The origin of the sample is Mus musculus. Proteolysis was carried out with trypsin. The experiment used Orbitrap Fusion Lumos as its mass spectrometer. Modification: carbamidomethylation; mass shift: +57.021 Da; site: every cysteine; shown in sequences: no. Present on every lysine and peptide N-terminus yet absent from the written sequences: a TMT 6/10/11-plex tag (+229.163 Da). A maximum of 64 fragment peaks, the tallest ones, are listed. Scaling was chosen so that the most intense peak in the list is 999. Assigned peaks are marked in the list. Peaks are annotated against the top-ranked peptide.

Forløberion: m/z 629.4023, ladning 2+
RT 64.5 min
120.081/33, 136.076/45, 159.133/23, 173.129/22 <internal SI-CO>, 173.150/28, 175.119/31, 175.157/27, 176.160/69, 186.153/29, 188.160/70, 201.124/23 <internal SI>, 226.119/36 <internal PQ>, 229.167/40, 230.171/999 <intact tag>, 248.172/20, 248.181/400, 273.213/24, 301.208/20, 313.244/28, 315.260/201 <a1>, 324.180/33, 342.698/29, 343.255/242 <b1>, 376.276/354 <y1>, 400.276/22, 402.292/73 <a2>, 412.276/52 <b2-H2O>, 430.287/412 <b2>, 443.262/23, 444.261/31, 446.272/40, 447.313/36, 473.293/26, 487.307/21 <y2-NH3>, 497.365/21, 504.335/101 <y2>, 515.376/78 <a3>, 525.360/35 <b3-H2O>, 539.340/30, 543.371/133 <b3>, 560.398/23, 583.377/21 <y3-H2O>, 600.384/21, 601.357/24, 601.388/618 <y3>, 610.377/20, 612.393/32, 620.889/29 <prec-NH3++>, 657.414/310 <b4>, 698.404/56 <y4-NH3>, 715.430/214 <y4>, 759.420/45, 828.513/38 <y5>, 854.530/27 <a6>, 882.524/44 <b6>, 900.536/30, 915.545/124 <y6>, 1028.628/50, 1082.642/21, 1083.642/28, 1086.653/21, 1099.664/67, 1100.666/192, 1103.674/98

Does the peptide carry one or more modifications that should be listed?
No modification to report.

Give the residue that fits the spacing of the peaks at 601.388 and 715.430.
The separation is 114.042, consistent with asparagine (N) at residue mass 114.043.

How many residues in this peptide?
Residue count: 7.

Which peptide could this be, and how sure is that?
1. LSINPQK (99%)